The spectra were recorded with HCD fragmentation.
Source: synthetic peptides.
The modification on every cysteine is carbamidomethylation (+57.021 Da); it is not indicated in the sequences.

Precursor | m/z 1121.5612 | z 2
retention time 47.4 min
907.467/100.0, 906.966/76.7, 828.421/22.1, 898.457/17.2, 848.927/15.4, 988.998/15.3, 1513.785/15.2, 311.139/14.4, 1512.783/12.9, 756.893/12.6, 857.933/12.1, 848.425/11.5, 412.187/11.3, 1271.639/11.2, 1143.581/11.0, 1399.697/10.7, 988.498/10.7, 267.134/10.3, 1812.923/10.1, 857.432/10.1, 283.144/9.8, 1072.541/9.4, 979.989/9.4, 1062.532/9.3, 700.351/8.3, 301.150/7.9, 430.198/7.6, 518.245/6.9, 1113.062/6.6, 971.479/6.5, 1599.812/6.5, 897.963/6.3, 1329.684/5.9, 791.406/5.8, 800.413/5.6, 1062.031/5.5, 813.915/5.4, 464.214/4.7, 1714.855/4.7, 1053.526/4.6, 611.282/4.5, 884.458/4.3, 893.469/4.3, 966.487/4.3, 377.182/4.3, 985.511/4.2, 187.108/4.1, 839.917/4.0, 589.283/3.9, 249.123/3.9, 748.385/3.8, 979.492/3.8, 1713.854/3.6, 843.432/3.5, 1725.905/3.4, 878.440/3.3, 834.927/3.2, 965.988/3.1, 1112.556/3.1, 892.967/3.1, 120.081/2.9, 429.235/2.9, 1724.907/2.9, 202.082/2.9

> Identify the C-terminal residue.
Residue: threonine (T).

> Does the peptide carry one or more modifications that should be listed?
No, there is none to report.

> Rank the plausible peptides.
SVLEENRPFAQQLSNVYFT, 0.99

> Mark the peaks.
907.467 = b8-H2O, 906.966 = b16++, 828.421 = b7, 898.457 = b16-NH3++, 848.927 = b15-H2O++ M+1, 988.998 = b17++ M+1, 1513.785 = b13 M+1, 311.139 = int. YF, 1512.783 = b13, 756.893 = b13++, 857.933 = b15++ M+1, 848.425 = b15-H2O++, 412.187 = y3-H2O, 1271.639 = b11, 1143.581 = b10, 1399.697 = b12, 988.498 = b17++, 267.134 = y2, 1812.923 = b16, 857.432 = b15++, 283.144 = int. YF-CO, 1072.541 = b9, 979.989 = b17-NH3++, 1062.532 = b18++ M+1, 700.351 = b12++, 301.150 = int. SNV, 430.198 = y3, 1113.062 = prec-H2O++ M+1, 971.479 = y8, 1599.812 = b14, 897.963 = b16-H2O++, 791.406 = b14-H2O++, 800.413 = b14++, 1062.031 = b18++, 464.214 = int. SNVY, 1714.855 = b15 M+1, 1053.526 = b18-NH3++, 377.182 = int. NVY, 187.108 = b2, 249.123 = y2-H2O, 748.385 = b13-NH3++, 979.492 = b17-H2O++, 1713.854 = b15, 843.432 = y7, 1112.556 = prec-H2O++, 120.081 = Imm-F, 429.235 = b4, 202.082 = int. SN

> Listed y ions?
y2, y3, y7 and y8.

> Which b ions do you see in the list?
b2, b4, b7, b9, b10, b11, b12, b13, b14, b15, b16, b17 and b18.

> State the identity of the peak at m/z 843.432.
That peak, m/z 843.432, is y7: the last 7 residues (LSNVYFT), charge 1+.